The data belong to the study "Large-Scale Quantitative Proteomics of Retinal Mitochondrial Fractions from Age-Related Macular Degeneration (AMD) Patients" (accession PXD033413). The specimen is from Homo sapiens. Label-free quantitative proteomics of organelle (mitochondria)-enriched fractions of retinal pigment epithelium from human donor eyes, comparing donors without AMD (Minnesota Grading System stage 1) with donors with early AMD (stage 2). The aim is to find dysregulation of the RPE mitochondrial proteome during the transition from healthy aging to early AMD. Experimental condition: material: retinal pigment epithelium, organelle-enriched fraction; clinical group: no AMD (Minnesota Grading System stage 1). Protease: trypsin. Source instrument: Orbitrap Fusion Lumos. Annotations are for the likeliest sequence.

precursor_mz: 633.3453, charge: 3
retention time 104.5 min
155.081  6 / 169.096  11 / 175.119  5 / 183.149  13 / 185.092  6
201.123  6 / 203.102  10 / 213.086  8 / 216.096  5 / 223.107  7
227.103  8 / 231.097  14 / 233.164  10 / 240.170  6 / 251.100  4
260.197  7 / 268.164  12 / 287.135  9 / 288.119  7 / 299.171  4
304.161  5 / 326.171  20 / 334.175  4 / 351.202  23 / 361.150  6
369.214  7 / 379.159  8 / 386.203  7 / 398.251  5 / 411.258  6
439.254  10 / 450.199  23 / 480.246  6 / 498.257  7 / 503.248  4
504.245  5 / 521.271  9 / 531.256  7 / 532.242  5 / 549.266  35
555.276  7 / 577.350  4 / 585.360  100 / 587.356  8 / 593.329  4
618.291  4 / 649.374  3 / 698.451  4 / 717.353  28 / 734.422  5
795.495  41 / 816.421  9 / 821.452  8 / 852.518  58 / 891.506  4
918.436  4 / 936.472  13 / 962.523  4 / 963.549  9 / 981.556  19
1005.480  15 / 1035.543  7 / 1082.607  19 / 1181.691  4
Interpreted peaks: y2 = 260.197 | y5 = 585.360 | y6 = 698.451 | y7 = 795.495 | y7++ = 398.251 | y8 = 852.518 | y9 = 981.556 | y10 = 1082.607 | y11 = 1181.691 | b2 = 251.100 | b3 = 379.159 | b4 = 450.199 | b5 = 549.266 | b7 = 717.353 | b8 = 816.421 | y9-H2O = 963.549 | b3-H2O = 361.150 | b5-H2O = 531.256 | b5-NH3 = 532.242 | a2 = 223.107 | a5 = 521.271 | internal-GP = 155.081 | internal-PA = 169.096 | internal-VT = 201.123 | internal-TE-CO = 203.102 | internal-TE-H2O = 213.086 | internal-SQ = 216.096 | internal-PE = 227.103 | internal-TE = 231.097 | internal-AVP = 268.164 | internal-SQA = 287.135 | internal-TEG = 288.119 | internal-QAV = 299.171 | internal-PEV = 326.171 | internal-PAVT = 369.214 | internal-SQAV = 386.203 | internal-IPEV = 439.254 | internal-PAVTE = 498.257 | internal-PAVTEG = 555.276
First choice: YSQAVPAVTEGPIPEVLK
P(correct): 99%
Alternative assignments: -
Modified residues: none
Elemental formula: C87H140N20O27
Calculated mass: 1897.0197 Da
Share of listed intensity explained: 76%
Backbone bonds with an ion: 12 of 17